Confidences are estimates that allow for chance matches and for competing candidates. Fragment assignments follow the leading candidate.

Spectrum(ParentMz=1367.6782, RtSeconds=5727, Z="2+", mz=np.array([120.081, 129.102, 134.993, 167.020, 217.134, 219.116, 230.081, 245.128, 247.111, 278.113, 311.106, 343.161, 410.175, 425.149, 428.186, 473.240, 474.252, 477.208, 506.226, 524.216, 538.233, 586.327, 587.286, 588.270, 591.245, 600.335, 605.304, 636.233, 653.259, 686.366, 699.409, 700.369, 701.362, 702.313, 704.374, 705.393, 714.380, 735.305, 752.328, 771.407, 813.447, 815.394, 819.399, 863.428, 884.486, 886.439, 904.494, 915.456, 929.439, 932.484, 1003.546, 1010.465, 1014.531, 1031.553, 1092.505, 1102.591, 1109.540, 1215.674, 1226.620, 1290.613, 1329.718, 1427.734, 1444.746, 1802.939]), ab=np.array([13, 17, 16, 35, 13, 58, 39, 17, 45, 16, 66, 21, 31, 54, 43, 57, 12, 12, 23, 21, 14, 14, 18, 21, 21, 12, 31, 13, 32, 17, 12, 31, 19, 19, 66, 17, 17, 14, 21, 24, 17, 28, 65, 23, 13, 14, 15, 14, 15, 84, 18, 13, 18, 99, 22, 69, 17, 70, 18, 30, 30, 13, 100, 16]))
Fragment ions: 428.186: y3, 591.245: y4, 1290.613: y10, 219.116: b2, 477.208: b5, 605.304: b6, 704.374: b7, 819.399: b8, 932.484: b9, 1031.553: b10, 1102.591: b11, 1215.674: b12, 1329.718: b13, 1444.746: b14, 771.407: b15^2+, 410.175: y3-H2O, 686.366: b7-H2O, 915.456: b9-NH3, 1014.531: b10-NH3, 904.494: a9, 217.134: internal PF-CO, 245.128: internal PF, 247.111: internal M[+15.9949]V, 278.113: internal NY, 311.106: internal YM[+15.9949], 343.161: internal IND, 425.149: internal NYM[+15.9949], 473.240: internal DPFI, 506.226: internal DLNY, 524.216: internal NYM[+15.9949]V, 538.233: internal LNYM[+15.9949], 586.327: internal PFIDL, 700.369: internal PFIDLN, 120.081: imm. F
Proposed peptide: AFNSGKVDIVAINDPFIDLNYM[+15.9949]VY
Probability: 99%
Next best: nothing close
Theoretical neutral mass: 2733.3360 Da
Share of listed intensity explained: 70%
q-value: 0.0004
Protein: Glyceraldehyde-3-phosphate dehydrogenase (GAPDH, P04406)
Residues: 22-45
Measured neutral mass: 2733.342 Da

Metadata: The study's record names Escherichia coli and Homo sapiens. Sample conditions: strain: A549; material: cells. Take into account that no protease digestion was applied to these peptides. Peptides were fragmented with HCD and the spectra were recorded on Orbitrap Exploris 480.